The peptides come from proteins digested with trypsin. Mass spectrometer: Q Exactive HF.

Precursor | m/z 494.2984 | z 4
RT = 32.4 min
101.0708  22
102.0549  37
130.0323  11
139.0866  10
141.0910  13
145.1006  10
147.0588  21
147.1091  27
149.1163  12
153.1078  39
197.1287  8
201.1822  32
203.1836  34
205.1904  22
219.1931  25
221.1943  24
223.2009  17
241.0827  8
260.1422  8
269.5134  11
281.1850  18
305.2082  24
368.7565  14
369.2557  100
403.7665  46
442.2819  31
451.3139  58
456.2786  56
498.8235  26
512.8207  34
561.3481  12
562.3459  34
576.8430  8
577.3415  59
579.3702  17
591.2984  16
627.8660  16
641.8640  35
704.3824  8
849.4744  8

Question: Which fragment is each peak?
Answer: 451.3139 = y1 +K[+304.2054], 579.3702 = y2 +Q, 369.2557 = b1++ +[+304.2054]-K[+304.2054], 456.2786 = b2++ +C[+71.0371], 512.8207 = b3++ +L, 577.3415 = b4++ +E, 641.8640 = b5++ +E, 562.3459 = y2-NH3, 101.0708 = immonium Q, 102.0549 = immonium E, 305.2082 = intact tag

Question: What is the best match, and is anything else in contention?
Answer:
* [+304.2054]-K[+304.2054]C[+71.0371]LEELQK[+304.2054], 90%